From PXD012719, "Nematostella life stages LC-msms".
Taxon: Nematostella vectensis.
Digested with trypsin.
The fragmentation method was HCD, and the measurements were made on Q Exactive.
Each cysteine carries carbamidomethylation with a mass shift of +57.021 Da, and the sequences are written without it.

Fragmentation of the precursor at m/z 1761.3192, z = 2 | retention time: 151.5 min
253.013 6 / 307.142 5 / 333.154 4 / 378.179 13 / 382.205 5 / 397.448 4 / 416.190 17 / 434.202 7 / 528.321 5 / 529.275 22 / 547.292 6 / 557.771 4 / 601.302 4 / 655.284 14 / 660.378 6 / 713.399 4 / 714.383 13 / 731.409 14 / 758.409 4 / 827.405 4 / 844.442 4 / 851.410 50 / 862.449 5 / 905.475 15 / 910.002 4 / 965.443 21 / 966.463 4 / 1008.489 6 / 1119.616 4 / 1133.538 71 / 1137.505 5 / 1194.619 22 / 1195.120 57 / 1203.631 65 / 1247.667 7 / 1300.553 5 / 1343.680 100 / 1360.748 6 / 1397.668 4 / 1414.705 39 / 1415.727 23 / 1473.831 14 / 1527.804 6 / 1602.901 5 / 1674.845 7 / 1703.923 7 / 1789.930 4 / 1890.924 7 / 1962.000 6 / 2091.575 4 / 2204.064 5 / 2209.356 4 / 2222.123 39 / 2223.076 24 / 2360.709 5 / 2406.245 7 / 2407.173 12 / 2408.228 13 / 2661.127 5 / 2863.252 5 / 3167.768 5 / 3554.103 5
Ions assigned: 307.142 [y2 +CK], 378.179 [y3 +A], 655.284 [y5 +NY], 851.410 [y7 +PV], 965.443 [y8 +N], 1133.538 [y10 +PA], 1343.680 [y12 +PL], 1414.705 [y13 +A], 1527.804 [y14 +L], 1674.845 [y15 +F], 1789.930 [y16 +D], 1890.924 [y17 +T], 1962.000 [y18 +A], 2222.123 [y20 +PY], 333.154 [b3 +NAF], 434.202 [b4 +T], 547.292 [b5 +I], 660.378 [b6 +I], 731.409 [b7 +A], 862.449 [b8 +M], 1137.505 [b10 +CD], 1300.553 [b11 +Y], 1397.668 [y13-NH3], 2204.064 [y20-H2O], 416.190 [b4-H2O], 529.275 [b5-H2O], 713.399 [b7-H2O], 714.383 [b7-NH3], 844.442 [b8-H2O], 382.205 [int(ANPV)]
Best hit: NAFTIIAMCDYPYATDFLAPLPANPVNYACK
Confidence in the match: probable
Lower-ranked matches: none close
Elemental formula: C161H237N37O46S3; Calculated monoisotopic mass: 3520.6506 Da; Precursor error: -7.6 ppm; Explained intensity: 59%; Bonds covered: 21 of 30; Observed mass: 3520.624 Da; Residues the ladder does not order: N1-F3, C9-D10, P12-Y13, P20-L21, P22-A23, P25-V26, N27-Y28, C30-K31